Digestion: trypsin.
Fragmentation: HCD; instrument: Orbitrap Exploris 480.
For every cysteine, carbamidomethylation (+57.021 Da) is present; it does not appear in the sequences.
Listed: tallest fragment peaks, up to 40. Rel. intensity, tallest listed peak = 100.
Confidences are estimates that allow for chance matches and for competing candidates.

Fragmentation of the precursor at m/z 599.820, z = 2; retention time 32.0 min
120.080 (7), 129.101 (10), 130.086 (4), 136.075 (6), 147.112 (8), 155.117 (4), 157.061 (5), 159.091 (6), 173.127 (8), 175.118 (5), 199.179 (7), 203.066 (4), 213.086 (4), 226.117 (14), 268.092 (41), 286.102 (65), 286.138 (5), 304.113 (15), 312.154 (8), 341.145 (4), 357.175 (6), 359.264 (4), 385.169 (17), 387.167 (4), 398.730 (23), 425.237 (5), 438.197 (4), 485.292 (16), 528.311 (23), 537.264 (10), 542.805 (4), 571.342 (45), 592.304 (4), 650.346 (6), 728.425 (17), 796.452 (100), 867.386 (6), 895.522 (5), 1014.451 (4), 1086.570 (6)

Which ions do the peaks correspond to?
y7	796.452
b3-H2O	286.102
y5	571.342
y7^2	398.730
b4-H2O	385.169
b3	304.113
internal PQ	226.117
y1-H2O	129.101
internal PQPDV	537.264
y1	147.112
internal PDV	312.154
internal PQPDVL	650.346
internal PDVL	425.237
y8	895.522
b2	203.066
y3	359.264
internal PQPD	438.197
y1-NH3	130.086
internal QPD	341.145
internal PD	213.086

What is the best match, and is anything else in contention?
DSTVPQPDVLK (confidence 0.99)

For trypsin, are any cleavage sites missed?
No, none.

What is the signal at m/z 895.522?
The annotation at m/z 895.522 is y8, which stands for the last 8 residues (VPQPDVLK), charge 1+.